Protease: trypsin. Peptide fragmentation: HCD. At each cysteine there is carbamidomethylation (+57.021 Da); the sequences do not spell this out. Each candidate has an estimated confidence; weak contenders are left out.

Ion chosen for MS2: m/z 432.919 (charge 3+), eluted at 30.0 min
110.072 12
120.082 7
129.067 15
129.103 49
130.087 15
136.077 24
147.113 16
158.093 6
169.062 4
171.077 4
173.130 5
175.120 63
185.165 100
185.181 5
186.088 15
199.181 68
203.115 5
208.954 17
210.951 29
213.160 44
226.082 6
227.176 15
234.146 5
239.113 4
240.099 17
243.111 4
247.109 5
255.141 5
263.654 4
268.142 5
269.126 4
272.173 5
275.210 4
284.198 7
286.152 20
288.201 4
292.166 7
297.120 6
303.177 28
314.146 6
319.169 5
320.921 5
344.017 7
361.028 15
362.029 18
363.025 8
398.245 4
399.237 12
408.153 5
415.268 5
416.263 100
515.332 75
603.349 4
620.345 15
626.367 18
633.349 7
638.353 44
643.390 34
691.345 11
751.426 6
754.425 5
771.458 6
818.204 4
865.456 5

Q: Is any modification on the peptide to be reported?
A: No modification to report.

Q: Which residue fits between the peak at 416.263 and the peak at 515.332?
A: A residue mass of 99.068, that of valine (V), matches the observed gap of 99.069.

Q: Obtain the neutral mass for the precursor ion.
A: By the relation M = (m/z − 1.00728) × 3, M is 1295.735 Da.

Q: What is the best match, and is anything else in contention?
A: VIANQQQVLQR
Confidence: 0.99
Next best: none

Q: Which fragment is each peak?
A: 185.165 [a2], 416.263 [y3], 515.332 [y4], 175.120 [y1], 213.160 [b2], 643.390 [y5], 303.177 [y2], 286.152 [y2-17], 626.367 [y5-17], 186.088 [internal-AN], 399.237 [y3-17], 284.198 [b3], 158.093 [y1-17], 314.146 [internal-ANQ], 754.425 [y6-17], 398.245 [b4], 243.111 [internal-NQ]

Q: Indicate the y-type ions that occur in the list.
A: y1, y2, y3, y4 and y5.